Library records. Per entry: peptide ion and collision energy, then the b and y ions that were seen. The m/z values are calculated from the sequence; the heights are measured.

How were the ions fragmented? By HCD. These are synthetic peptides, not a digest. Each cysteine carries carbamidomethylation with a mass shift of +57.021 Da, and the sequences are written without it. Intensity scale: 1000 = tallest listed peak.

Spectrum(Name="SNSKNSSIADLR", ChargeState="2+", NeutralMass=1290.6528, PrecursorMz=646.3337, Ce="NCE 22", m_z=[175.119,202.082,288.203,289.114,403.230,417.209,474.267,502.280,531.252,545.796,587.351,602.818,618.284,674.383,705.316,761.415,818.400,875.458,889.437,1003.553,1004.464,1090.585,1117.548], y=[46,77,1000,52,42,62,75,117,91,289,45,54,52,103,21,159,42,427,23,38,597,53,27], ion=["y1","b2","y2","b3","y3","b4","y4","y9²⁺","b5","y10²⁺","y5","y11²⁺","b6","y6","b7","y7","b8","y8","b9","y9","b10","y10","b11"])

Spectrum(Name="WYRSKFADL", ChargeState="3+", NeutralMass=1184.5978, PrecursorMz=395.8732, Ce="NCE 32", m_z=[132.102,247.129,361.193,434.727,470.245,500.267,506.251,527.759,593.283,721.378,868.446], y=[1000,263,38,276,99,327,39,39,156,198,478], ion=["y1","y2","b5²⁺","b6²⁺","b7²⁺","y8²⁺","b3","b8²⁺","b4","b5","b6"])

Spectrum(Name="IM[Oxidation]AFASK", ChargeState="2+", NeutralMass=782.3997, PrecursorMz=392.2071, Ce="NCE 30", m_z=[147.113,234.145,261.127,305.182,332.164,335.665,452.250,479.232,523.287,550.269,670.323], y=[278,566,287,486,137,31,354,30,1000,11,833], ion=["y1","y2","b2","y3","b3","y6²⁺","y4","b4","y5","b5","y6"])

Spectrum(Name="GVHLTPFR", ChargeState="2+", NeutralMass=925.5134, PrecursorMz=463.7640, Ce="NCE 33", m_z=[157.097,175.119,294.156,376.708,385.719,407.240,419.240,520.288,633.372,770.431], y=[81,306,428,157,1000,121,286,821,857,255], ion=["b2","y1","b3","b7²⁺","y6²⁺","b4","y3","y4","y5","y6"])

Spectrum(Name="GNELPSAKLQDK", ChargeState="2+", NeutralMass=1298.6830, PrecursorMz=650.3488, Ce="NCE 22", m_z=[147.113,172.072,262.140,301.114,390.198,414.198,443.753,500.295,503.282,511.251,564.817,621.838,631.377,669.320,789.446,797.415,886.499,910.499,999.583,1038.558,1128.626,1153.585], y=[52,127,52,682,24,373,183,202,43,16,94,25,31,23,36,10,1000,18,66,27,15,41], ion=["y1","b2","y2","b3","y3","b4","y8²⁺","y9²⁺","y4","b5","y10²⁺","y11²⁺","y5","b7","y7","b8","y8","b9","y9","b10","y10","b11"])

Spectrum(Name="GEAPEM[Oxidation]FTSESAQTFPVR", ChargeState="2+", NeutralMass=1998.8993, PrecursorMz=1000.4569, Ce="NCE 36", m_z=[175.119,187.071,258.108,371.240,518.309,619.356,747.415,818.452,905.484,1034.526,1121.559,1222.606,1369.675], y=[369,248,117,759,193,152,198,279,524,363,896,1000,686], ion=["y1","b2","b3","y3","y4","y5","y6","y7","y8","y9","y10","y11","y12"])

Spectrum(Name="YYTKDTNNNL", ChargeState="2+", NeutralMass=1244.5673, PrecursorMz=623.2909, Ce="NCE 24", m_z=[132.102,246.145,327.134,428.182,474.231,500.722,557.744,671.304,772.351,818.400,886.394,919.448,1000.437,1082.511,1114.480], y=[67,234,613,174,50,82,494,82,86,151,207,1000,371,135,126], ion=["y1","y2","b2","b3","y4","b8²⁺","b9²⁺","b5","b6","y7","b7","y8","b8","y9","b9"])

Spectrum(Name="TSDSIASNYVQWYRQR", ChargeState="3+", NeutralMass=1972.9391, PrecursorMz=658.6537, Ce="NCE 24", m_z=[189.087,303.178,304.114,311.675,391.146,468.744,504.230,518.278,575.267,599.809,656.831,662.299,700.347,735.865,792.408,835.924,893.437,900.421,936.480,936.953], y=[154,3,68,2,76,8,31,6,13,17,54,4,285,1000,267,339,752,3,4,136], ion=["b2","y2","b3","y4²⁺","b4","y6²⁺","b5","y7²⁺","b6","y8²⁺","y9²⁺","b7","y10²⁺","y11²⁺","y12²⁺","y13²⁺","y14²⁺","b15²⁺","y6","y15²⁺"])

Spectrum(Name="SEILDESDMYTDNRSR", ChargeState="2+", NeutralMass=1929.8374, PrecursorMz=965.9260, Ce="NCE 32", m_z=[175.119,217.082,262.151,330.166,443.250,521.740,532.295,558.277,622.770,687.291,744.805,801.347,857.889,889.379,911.433,922.410,1042.474], y=[109,270,41,312,39,601,553,44,196,1000,85,89,250,82,28,31,210], ion=["y1","b2","y2","b3","b4","y8²⁺","y4","b5","y10²⁺","y11²⁺","y12²⁺","y13²⁺","y14²⁺","b8","y7","y15²⁺","y8"])